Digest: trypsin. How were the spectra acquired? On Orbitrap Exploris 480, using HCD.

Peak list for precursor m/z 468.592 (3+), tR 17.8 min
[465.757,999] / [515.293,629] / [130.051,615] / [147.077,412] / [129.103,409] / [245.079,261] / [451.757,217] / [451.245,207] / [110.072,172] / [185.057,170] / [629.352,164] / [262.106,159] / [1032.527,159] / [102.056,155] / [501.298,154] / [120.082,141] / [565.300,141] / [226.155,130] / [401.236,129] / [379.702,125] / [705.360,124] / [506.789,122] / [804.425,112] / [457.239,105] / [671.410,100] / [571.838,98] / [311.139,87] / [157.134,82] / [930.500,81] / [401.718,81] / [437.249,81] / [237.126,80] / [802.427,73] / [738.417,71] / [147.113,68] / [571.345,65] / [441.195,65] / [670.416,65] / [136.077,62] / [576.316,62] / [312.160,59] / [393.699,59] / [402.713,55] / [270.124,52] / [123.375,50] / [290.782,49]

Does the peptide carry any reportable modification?
No modifications to list.

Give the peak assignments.
imm(E)	102.06
imm(H)	110.07
y1-NH3	130.05
y1	147.08
b2	226.16
y2-NH3	245.08
y2	262.11
b7++	401.24
b8-NH3++	457.24
b8++	465.76
b9++	515.29
b10++	571.84
internal PIIDH	576.32
b11++	629.35
internal PIIDHE	705.36
b8	930.50

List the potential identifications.
KPPIIDHEVIDQ (confidence 99%)

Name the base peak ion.
For m/z 465.757, the assignment is b8++: the first 8 residues (KPPIIDHE), charge 2+.

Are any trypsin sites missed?
It has none.

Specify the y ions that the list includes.
y1 and y2.